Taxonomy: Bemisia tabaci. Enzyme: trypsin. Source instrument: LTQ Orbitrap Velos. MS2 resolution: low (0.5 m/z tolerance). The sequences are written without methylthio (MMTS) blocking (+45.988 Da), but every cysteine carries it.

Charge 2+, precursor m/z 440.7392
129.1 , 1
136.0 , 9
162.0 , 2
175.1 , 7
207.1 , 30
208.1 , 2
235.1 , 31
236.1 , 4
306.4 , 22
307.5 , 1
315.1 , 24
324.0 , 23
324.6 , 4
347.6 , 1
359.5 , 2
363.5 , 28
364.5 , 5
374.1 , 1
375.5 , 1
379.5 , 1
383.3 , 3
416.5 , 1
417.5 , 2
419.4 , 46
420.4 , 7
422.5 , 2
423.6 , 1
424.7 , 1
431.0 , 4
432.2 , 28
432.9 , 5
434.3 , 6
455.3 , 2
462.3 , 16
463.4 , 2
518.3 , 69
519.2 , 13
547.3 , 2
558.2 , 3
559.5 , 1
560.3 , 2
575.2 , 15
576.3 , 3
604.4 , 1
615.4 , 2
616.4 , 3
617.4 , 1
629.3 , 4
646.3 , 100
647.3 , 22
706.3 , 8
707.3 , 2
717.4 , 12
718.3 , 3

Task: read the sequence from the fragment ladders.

The uncharged mass of the precursor at m/z 440.7392 (2+) is 879.464 Da.

The y series goes from the C-terminus, and its starting value is water plus a proton (19.018):
y1 175.1: +156.1 = R
y2 306.4: +131.3 = M
y3 419.4: +113.0 = L/I
y4 518.3: +98.9 = V
y5 646.3: +128.0 = K/Q
y6 717.4: +71.1 = A
What remains between the final y ion and the whole peptide (MH+)? 163.1 = Y

b ladder, read from the N-terminal end, beginning with a proton (1.007):
b2 235.1: +234.1 = tentatively A + Y, or F + S, or H + P, or M(+15.99) + S, order unknown
b4 462.3: +227.2 = tentatively A + R, or K/Q + V, or L/I + N, order unknown
b5 575.2: +112.9 = L/I
b6 706.3: +131.1 = M
Gap between the last b ion and the whole peptide (MH+, less water): 156.2 = R

The matched peptide reads YAQVLMR and has a calculated mass of 879.464 Da. These steps cannot tell L from I or K from Q.

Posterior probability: 99%
Matched peaks: 175.1 (y1), 207.1 (a2), 235.1 (b2), 306.4 (y2), 324.0 (y5++), 419.4 (y3), 420.4 (y3 isotope), 434.3 (a4), 462.3 (b4), 463.4 (b4 isotope), 518.3 (y4), 519.2 (y4 isotope), 547.3 (a5), 558.2 (b5-NH3), 575.2 (b5), 576.3 (b5 isotope), 629.3 (y5-NH3), 646.3 (y5), 647.3 (y5 isotope), 706.3 (b6), 707.3 (b6 isotope), 717.4 (y6), 718.3 (y6 isotope)